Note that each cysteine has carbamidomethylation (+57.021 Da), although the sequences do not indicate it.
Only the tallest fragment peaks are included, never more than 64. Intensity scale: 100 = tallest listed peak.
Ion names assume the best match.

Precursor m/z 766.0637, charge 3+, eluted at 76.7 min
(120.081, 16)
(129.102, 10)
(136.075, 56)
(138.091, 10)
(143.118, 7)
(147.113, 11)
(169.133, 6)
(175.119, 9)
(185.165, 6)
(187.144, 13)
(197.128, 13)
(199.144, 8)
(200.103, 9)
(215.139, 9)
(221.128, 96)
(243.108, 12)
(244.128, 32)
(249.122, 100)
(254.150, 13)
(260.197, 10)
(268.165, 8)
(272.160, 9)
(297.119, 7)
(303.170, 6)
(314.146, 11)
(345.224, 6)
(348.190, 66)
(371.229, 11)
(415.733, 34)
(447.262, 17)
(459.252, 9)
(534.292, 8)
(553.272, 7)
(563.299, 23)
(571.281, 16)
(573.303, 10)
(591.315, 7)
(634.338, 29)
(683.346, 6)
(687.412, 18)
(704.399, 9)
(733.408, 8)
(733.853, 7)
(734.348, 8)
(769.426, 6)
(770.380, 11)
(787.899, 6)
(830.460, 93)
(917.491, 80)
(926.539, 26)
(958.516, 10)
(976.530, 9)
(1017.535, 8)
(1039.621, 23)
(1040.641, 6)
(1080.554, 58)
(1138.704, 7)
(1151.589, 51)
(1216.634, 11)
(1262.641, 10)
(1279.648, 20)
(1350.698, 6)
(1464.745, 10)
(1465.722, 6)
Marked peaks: y1 (147.113), y2 (260.197), y5 (563.299), y6 (634.338), y7 (733.408), y8 (830.460), y8++ (415.733), y9 (917.491), y9++ (459.252), y10 (1080.554), y11 (1151.589), y12 (1279.648), y13 (1350.698), y14 (1464.745), b2 (249.122), b3 (348.190), b4 (447.262), b5 (534.292), b6 (591.315), b7 (704.399), b10 (1017.535), b12 (1216.634), y1-H2O (129.102), y3-H2O (371.229), y12-NH3 (1262.641), y15-H2O++ (787.899), b6-H2O (573.303), a2 (221.128), internal PV-CO (169.133), internal PV (197.128), internal VV (199.144), internal AQ (200.103), internal QN (243.108), internal VSG (244.128), internal PVA (268.165), internal QNA (314.146), imm. F (120.081), imm. Y (136.075)
Sequence: TFVVSGIQNAQAYSPVASSEIK
Est. probability: 0.99
PTMs: none
Formula: C102H162N26O34
Precursor mass error: -2.4 ppm
Bond coverage: 18 of 21
Protein: Uncharacterized protein (NVIE_013090, A0A060HG03)
Position in protein: 119-140
Protein's organism: Nitrososphaera viennensis
Measured neutral mass: 2295.169 Da

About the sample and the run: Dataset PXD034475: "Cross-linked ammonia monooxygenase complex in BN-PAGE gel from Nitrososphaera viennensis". Organism of origin: Nitrososphaera viennensis EN76. Conditions of this sample: strain: EN76; material: membrane protein complex (ammonia monooxygenase band); treatment: DSSO cross-linking; medium: freshwater medium with ammonium chloride and pyruvate, continuous culture; extract: DDM membrane extract, BN-PAGE band 7. Digest: trypsin. Instrument and fragmentation method: Q Exactive HF, HCD.